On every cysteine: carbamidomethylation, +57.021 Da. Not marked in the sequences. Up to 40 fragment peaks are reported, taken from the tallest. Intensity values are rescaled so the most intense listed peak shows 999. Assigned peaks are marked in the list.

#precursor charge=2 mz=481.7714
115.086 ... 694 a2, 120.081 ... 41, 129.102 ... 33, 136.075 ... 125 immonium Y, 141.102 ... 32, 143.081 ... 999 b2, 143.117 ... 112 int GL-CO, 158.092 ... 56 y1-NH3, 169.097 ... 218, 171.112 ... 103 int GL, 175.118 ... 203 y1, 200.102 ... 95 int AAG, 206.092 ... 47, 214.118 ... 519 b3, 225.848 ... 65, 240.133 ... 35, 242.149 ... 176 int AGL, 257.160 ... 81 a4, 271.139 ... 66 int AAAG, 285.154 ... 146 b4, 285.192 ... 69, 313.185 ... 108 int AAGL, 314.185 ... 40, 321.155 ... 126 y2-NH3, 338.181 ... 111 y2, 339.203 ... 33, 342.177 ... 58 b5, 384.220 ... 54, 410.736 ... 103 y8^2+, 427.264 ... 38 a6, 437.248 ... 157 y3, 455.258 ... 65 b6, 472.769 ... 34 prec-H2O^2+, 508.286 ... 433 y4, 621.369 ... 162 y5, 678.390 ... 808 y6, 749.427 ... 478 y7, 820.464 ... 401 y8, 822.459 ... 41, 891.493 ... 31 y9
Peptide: AAAAGLAVYR
Estimated probability: 99%
PTMs: none
Molecular formula: C43H71N13O12
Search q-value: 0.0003
Protein: SWI/SNF complex subunit SMARCC1 (SMARCC1, Q92922)
Location: 23-32
Protein's organism: Homo sapiens
Measured neutral mass: 961.528 Da
Specificity: one end was not made by the enzyme
Order taken from the database: none

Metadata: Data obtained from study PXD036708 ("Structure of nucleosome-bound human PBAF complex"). The material is from Homo sapiens. Recorded for this sample: strain: Expi293F; material: purified recombinant PBAF complex bound to acetylated nucleosome; treatment: DSS cross-linking with ADP-BeF3. Proteolytic enzyme: trypsin. Fragmentation: HCD; instrument: Q Exactive.